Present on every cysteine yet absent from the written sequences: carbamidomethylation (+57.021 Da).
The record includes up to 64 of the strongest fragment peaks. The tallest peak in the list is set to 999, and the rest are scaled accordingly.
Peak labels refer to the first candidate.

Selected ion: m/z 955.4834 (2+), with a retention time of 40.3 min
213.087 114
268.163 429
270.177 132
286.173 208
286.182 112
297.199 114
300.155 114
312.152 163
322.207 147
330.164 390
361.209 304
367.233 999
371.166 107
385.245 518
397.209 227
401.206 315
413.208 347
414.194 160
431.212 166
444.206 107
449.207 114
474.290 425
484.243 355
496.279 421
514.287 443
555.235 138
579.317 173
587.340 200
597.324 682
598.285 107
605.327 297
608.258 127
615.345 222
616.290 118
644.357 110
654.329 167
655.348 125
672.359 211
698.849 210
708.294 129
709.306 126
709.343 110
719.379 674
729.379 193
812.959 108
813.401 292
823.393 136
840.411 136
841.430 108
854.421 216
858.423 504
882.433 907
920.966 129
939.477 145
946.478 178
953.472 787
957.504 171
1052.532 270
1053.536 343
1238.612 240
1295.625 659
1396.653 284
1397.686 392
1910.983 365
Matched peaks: 268.16 b3-H2O, 286.17 b3, 300.16 internal EVA, 330.16 internal TVE, 361.21 y3, 367.23 b4-H2O, 385.25 b4, 431.21 internal TVET, 474.29 y4, 496.28 b5-H2O, 514.29 b5, 587.34 a6, 597.32 b6-H2O, 605.33 y5, 615.35 b6, 644.36 a7, 672.36 b7, 698.85 y13^2, 719.38 y6, 729.38 b8, 840.41 b9-H2O, 854.42 y16-H2O^2, 858.42 b9, 882.43 y7, 939.48 b10-H2O, 946.48 prec-H2O^2, 953.47 y8, 957.50 b10, 1052.53 y9, 1053.54 y9 isotope, 1238.61 y11, 1295.63 y12, 1396.65 y13
Best candidate: AITVETGGEVAYNMLDVK
P(correct): 99%
PTMs: none | Calculated mass: 1908.9503 Da | Observed mass: 1908.952 Da | Stretches of unproven order: A1-T3, D16-K18

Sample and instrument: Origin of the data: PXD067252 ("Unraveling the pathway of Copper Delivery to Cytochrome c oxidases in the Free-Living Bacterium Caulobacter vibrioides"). The sample material stems from Caulobacter vibrioides NA1000. Experimental condition: strain: NA1000; material: whole cells. Protease for the digest: trypsin. Mass spectrometer: timsTOF Pro.